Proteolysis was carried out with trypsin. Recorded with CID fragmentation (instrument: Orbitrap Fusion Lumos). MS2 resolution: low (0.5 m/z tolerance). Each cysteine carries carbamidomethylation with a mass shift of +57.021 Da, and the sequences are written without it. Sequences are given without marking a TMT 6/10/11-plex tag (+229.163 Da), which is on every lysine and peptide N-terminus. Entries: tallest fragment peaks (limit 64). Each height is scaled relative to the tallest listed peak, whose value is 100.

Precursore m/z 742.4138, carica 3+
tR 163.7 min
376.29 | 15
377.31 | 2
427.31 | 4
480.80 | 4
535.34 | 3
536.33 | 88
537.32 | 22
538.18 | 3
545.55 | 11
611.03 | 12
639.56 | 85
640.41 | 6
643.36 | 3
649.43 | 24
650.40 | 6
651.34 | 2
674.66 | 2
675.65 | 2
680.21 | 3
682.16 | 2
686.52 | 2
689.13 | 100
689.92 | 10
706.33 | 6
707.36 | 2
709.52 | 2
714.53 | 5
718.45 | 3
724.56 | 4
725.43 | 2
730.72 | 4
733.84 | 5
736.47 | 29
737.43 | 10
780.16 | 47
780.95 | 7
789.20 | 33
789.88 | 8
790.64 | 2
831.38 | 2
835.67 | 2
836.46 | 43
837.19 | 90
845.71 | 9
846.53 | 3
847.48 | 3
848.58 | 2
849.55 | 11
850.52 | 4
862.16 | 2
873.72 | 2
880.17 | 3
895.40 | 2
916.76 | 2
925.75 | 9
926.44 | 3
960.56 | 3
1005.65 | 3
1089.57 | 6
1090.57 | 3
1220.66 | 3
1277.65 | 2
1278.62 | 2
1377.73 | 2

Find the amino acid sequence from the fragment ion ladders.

The neutral mass of the precursor (m/z 742.4138, 3+) is 2224.220 Da.

y series from the C-terminal end, starting value H2O + H+ (19.018):
y1 376.29: +357.27 = K(+229.16)
y2 536.33: +160.04 = C(+57.02)
y3 649.43: +113.10 = L/I
y4 736.47: +87.04 = S
y5 849.55: +113.08 = L/I
y ion 1005.65: +156.10 = tentatively R, or G + V, order unknown
Taking the last y ion from MH+ leaves 1219.58 = a gap, not read here

b-ion ladder, read starting at the N-terminus, from a single proton (1.007):
b ion 847.48: +846.47 = a gap, not read here
b ion 960.56: +113.08 = L/I
b ion 1089.57: +129.01 = E
b ion 1220.66: +131.09 = M
b ion 1277.65: +56.99 = G

Given the precursor mass, the b ion at 1277.65 and the y ion at 849.55 break bonds that are 99.03 apart: V

From these steps alone: {846.47}LEMGVLSLCK. L is written for L/I.

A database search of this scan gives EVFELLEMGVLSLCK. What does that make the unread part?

846.47 Da is (tmt)-EVFEL, whose residues add up to 846.469.
The peptide's calculated mass is 2224.225 Da.

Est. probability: 99%
Peaks accounted for: 376.29 is y1; 377.31 is y1 isotope; 536.33 is y2; 537.32 is y2 isotope; 545.55 is b7++; 611.03 is b8++; 639.56 is b9++; 649.43 is y3; 650.40 is y3 isotope; 689.13 is b10++; 718.45 is y4-H2O; 736.47 is y4; 737.43 is y4 isotope; 780.16 is b12-H2O++; 789.20 is b12++; 836.46 is b13-H2O++; 845.71 is b13++; 847.48 is b5; 849.55 is y5; 850.52 is y5 isotope; 925.75 is b14++; 960.56 is b6; 1005.65 is y7; 1089.57 is b7; 1090.57 is b7 isotope; 1220.66 is b8; 1277.65 is b9